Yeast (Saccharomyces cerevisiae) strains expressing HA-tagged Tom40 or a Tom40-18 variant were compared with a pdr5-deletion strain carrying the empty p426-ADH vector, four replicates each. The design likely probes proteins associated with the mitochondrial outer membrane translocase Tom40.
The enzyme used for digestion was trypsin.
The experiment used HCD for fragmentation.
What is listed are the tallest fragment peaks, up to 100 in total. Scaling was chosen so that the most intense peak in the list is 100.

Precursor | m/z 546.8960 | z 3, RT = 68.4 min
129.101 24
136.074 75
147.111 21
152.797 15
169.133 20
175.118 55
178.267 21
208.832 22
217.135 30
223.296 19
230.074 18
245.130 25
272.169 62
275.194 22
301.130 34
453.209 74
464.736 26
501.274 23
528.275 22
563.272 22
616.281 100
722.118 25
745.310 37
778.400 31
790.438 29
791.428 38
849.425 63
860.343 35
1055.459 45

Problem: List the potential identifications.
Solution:
1. M(+15.99)KTWDTDEYYDR - secure

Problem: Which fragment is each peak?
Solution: Y immonium = 136.074 | y1 = 175.118 | y3 = 453.209 | b4 = 563.272 | y4 = 616.281 | y5 = 745.310 | y6 = 860.343

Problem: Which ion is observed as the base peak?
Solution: The ion y4 gives the peak at m/z 616.281; it corresponds to the last 4 residues (YYDR), charge 1+.

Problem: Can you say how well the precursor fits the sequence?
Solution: The error is -0.4 ppm, given a calculated m/z of 546.8962.

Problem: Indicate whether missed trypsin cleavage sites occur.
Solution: No cut occurred after K2, so the count is 1.

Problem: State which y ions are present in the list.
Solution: y1, y3, y4, y5 and y6.